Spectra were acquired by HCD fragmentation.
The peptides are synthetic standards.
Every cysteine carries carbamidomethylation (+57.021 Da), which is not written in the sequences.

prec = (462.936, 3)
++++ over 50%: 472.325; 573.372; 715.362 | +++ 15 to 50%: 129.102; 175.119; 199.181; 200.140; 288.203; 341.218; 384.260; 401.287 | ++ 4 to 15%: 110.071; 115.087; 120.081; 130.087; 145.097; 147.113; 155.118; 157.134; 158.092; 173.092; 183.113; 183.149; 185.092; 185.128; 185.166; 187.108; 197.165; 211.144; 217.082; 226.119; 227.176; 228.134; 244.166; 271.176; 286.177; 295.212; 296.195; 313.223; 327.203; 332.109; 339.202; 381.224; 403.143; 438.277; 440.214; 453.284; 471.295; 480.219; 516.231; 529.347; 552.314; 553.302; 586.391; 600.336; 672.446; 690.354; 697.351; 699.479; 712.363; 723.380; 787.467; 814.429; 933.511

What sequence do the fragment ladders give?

Precursor m/z = 462.936, charge = 3+, neutral mass = 1385.786 Da.

y series, reading in from the C-terminus, initial value water plus a proton (19.018):
y1 175.119: +156.101 = R
y2 288.203: +113.084 = L/I
y3 401.287: +113.084 = L/I
y4 472.325: +71.038 = A
y5 573.372: +101.047 = T
y6 672.446: +99.074 = V
y7 787.467: +115.021 = D
Step from the last y ion to MH+: 599.33 = a gap (residues unknown)

b series read N-terminus first; origin at a proton (1.007):
b2 200.140: +199.133 = possibly A + K
b3 313.223: +113.083 = L/I
b4 384.260: +71.037 = A
b5 471.295: +87.035 = S
b6 600.336: +129.041 = E
b7 715.362: +115.026 = D
b8 814.429: +99.067 = V

Partial sequence: [199.133]LASEDVTALLR. L stands for leucine or isoleucine, which have the same mass.

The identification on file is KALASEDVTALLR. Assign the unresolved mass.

KA accounts for the 199.133 gap (calc. 199.132).
The peptide's calculated mass is 1385.788 Da.

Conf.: 99%
Fragment assignments: y1 at 175.119, y2 at 288.203, y3 at 401.287, y4 at 472.325, y5 at 573.372, y6 at 672.446, y7 at 787.467, b2 at 200.140, b3 at 313.223, b4 at 384.260, b5 at 471.295, b6 at 600.336, b7 at 715.362, b8 at 814.429, y1-NH3 at 158.092, y2-NH3 at 271.176, b2-NH3 at 183.113, b3-H2O at 295.212, b3-NH3 at 296.195, b5-H2O at 453.284, b7-H2O at 697.351, int. TA-CO at 145.097, int. AL-CO at 157.134, int. TA at 173.092, int. AL at 185.128, int. LL-CO at 199.181, int. SE at 217.082, int. LL at 227.176, int. TAL at 286.177, int. SED at 332.109, int. ASED at 403.143